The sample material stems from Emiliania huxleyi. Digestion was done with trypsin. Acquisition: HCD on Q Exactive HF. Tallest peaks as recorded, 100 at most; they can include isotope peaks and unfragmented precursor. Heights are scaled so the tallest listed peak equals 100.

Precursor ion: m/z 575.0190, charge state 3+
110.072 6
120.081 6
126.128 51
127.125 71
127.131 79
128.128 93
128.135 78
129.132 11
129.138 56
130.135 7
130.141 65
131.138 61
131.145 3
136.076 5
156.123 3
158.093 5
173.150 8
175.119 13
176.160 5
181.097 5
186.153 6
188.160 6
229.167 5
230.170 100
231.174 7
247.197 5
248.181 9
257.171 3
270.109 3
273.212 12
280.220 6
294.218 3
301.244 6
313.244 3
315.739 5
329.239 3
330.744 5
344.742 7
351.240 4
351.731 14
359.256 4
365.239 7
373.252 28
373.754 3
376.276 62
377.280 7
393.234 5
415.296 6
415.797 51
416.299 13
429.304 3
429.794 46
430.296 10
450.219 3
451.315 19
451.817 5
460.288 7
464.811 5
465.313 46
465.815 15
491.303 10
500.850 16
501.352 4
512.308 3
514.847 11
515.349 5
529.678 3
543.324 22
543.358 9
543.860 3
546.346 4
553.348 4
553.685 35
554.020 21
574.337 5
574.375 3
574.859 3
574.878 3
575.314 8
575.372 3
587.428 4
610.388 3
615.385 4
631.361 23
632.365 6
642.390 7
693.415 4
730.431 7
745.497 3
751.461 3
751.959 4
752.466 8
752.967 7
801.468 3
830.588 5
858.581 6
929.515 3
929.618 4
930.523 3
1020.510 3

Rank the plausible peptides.
[TMT6plex]-K[TMT6plex]TGLAVGM[Oxidation]DK[TMT6plex]
Confidence in the match: 99%
Also possible: none

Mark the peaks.
reporter ion 126.13 | reporter ion 127.13 | reporter ion 127.13 | reporter ion 128.13 | reporter ion 128.14 | reporter ion 129.13 | reporter ion 129.14 | reporter ion 130.14 | reporter ion 130.14 | reporter ion 131.14 | reporter ion 131.15 | tag ion 230.17 | tag ion 13C 231.17 | b1++ 294.22 | b2++ 344.74 | b3++ 373.25 | b3++ 13C 373.75 | y1 376.28 | y1 13C 377.28 | b4++ 429.79 | b4++ 13C 430.30 | b5++ 465.31 | b5++ 13C 465.82 | y2 491.30 | b6++ 514.85 | b6++ 13C 515.35 | b7++ 543.36 | b7++ 13C 543.86 | precursor-CH4SO+++ 553.69 | precursor-CH4SO+++ 13C 554.02 | y3-CH4SO 574.34 | b1 587.43 | y4-CH4SO 631.36 | y4-CH4SO 13C 632.37 | y5-CH4SO 730.43 | b3 745.50 | y6-CH4SO 801.47 | a4 830.59 | b4 858.58 | b5 929.62

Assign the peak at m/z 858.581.
At m/z 858.581 the ion is b4, which denotes the first 4 residues (KTGL), charge 1+.